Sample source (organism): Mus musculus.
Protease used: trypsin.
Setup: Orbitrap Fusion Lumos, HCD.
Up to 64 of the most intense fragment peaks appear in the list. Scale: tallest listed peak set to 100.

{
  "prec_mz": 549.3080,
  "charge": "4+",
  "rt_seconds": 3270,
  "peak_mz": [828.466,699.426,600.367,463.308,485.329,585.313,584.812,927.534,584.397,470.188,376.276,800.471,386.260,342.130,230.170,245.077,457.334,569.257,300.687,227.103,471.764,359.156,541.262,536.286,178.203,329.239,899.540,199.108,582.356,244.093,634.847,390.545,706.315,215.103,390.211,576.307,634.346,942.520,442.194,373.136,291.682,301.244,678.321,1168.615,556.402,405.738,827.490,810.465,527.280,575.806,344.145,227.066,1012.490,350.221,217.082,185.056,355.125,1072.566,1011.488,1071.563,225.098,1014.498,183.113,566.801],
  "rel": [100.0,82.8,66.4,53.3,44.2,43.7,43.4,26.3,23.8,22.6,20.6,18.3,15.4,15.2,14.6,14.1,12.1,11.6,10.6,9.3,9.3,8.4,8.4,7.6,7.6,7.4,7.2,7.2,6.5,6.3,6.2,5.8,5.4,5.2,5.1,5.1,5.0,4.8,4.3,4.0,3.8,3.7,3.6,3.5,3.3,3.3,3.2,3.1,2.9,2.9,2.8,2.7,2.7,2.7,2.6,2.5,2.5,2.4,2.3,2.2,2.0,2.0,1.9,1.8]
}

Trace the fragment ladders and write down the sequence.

A precursor at m/z 549.3080 with charge 4+ means a neutral mass of 2193.203 Da.

Reading the y ions from the C-terminus, with water plus a proton (19.018) as the start:
y1 376.276: +357.258 = K(+229.16)
y2 463.308: +87.032 = S
y3 600.367: +137.059 = H
y5 827.490: +227.123 = a gap, perhaps A + R, or L/I + N, or Q + V
y6 942.520: +115.030 = D
y7 1071.563: +129.043 = E
y8 1168.615: +97.052 = P
From the final y ion to the full peptide (MH+): 1025.60 = an unassigned stretch

b ions, from the N-terminus, starting at a proton (1.007):
b1 329.239: +328.232 = V with the terminal +229.16
b2 386.260: +57.021 = G
b3 485.329: +99.069 = V
b4 584.397: +99.068 = V
b5 699.426: +115.029 = D
b6 828.466: +129.040 = E
b7 927.534: +99.068 = V

Joining the ladders at b 927.534 and y 1168.615: 99.07 = V

Reading, N- to C-terminus: [+229.1629]-VGVVDEVVPED<gap 227.123>HSK[+229.1629] (unresolved stretches are given as masses).

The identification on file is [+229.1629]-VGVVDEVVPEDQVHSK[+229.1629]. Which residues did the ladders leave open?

QV accounts for the 227.123 gap (calc. 227.127).
The peptide's calculated mass is 2193.205 Da.

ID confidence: 99%
Fragment assignments: 376.276 [y1], 463.308 [y2], 600.367 [y3], 300.687 [y3²⁺], 350.221 [y4²⁺], 827.490 [y5], 942.520 [y6], 471.764 [y6²⁺], 1071.563 [y7], 536.286 [y7²⁺], 1168.615 [y8], 584.812 [y8²⁺], 390.211 [y8³⁺], 634.346 [y9²⁺], 329.239 [b1], 386.260 [b2], 485.329 [b3], 584.397 [b4], 699.426 [b5], 828.466 [b6], 927.534 [b7], 582.356 [y3-H2O], 291.682 [y3-H2O²⁺], 405.738 [y5-NH3²⁺], 527.280 [y7-H2O²⁺], 575.806 [y8-H2O²⁺], 301.244 [a1], 457.334 [a3], 556.402 [a4], 800.471 [a6], 899.540 [a7], 199.108 [internal-PE-CO], 215.103 [internal-VD], 217.082 [internal-DE-CO], 225.098 [internal-HS], 227.066 [internal-DE-H2O], 227.103 [internal-PE], 244.093 [internal-DQ], 245.077 [internal-DE], 342.130 [internal-PED], 344.145 [internal-VDE], 355.125 [internal-EDQ-H2O], 373.136 [internal-EDQ], 470.188 [internal-PEDQ], 569.257 [internal-PEDQV], 706.315 [internal-PEDQVH], 230.170 [cleaved tag], 390.545 [y8³⁺+i], 585.313 [y8²⁺+i], 634.847 [y9²⁺+i], 1072.566 [y7+i]